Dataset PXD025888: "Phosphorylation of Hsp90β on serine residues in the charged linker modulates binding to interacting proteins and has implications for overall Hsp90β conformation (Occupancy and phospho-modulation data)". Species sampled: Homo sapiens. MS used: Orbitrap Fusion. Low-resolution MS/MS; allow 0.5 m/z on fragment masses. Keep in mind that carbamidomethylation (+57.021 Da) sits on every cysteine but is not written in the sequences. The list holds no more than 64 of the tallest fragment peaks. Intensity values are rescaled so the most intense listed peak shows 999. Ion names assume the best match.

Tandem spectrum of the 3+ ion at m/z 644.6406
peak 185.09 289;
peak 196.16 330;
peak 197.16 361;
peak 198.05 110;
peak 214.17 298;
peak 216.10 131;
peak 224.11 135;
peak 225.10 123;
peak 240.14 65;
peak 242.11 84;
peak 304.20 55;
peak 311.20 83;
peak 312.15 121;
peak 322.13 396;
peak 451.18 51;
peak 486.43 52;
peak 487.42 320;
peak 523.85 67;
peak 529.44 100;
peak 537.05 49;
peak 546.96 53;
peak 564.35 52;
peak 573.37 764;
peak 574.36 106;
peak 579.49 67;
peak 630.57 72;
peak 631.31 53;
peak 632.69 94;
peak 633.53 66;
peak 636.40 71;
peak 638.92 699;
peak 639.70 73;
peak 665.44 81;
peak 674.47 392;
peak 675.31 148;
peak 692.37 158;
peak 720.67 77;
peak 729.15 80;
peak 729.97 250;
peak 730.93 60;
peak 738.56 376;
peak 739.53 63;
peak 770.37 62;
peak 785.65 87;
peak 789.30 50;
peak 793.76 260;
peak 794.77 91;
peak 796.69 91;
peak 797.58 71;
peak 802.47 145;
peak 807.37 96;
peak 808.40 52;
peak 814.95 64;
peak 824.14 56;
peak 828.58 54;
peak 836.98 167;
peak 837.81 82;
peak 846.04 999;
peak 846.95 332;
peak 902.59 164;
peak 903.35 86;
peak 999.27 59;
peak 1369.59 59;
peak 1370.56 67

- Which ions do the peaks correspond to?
  185.09: y1
214.17: a2
224.11: b2-H2O
242.11: b2
304.20: y2-H2O
311.20: b3-H2O
312.15: b3-NH3
322.13: y2
451.18: y3
487.42: y7++
573.37: y9++
579.49: y4
638.92: prec-H2O+++
665.44: y11-H2O++
674.47: y11++
692.37: y5
738.56: y12++
770.37: b7-NH3
789.30: y6-H2O
802.47: y13++
807.37: y6
808.40: y6 13C
836.98: y14-H2O++
846.04: y14++
902.59: y15++

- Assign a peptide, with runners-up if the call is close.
  1. QLSQQSDGDR(+10)DLQEHR(+10): 99%

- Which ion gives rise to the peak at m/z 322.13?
  The signal at m/z 322.13 is annotated y2: the last 2 residues (HR), charge 1+.

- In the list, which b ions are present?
  b2.